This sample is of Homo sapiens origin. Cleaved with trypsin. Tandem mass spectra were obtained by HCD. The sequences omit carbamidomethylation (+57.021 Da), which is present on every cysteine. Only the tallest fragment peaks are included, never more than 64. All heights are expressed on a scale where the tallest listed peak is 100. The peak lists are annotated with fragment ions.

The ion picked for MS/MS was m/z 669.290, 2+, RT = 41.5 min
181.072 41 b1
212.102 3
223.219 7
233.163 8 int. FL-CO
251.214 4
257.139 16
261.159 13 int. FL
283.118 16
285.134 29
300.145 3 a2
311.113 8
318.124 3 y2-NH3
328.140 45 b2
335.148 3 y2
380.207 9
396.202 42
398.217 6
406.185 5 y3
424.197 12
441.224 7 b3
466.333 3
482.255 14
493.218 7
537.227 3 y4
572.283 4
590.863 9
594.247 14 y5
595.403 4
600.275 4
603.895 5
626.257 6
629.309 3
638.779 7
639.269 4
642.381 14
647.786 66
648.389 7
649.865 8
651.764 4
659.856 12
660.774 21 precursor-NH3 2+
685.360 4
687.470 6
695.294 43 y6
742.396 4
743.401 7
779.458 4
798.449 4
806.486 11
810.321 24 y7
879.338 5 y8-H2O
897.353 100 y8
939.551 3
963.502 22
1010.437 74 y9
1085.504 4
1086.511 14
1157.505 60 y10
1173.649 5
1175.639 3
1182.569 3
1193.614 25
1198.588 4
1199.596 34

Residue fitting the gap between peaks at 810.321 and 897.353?
Gap 87.032: serine (S), residue mass 87.032.

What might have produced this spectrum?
{"[+43.0058]-HFLSDTGMACR": "firm, 99%"}

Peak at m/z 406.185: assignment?
The m/z 406.185 peak is y3, meaning the last 3 residues (ACR), charge 1+.

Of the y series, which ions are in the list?
y2, y3, y4, y5, y6, y7, y8, y9 and y10.

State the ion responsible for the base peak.
Ion y8 is the peak at m/z 897.353: the last 8 residues (SDTGMACR), charge 1+.

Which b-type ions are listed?
b1, b2 and b3.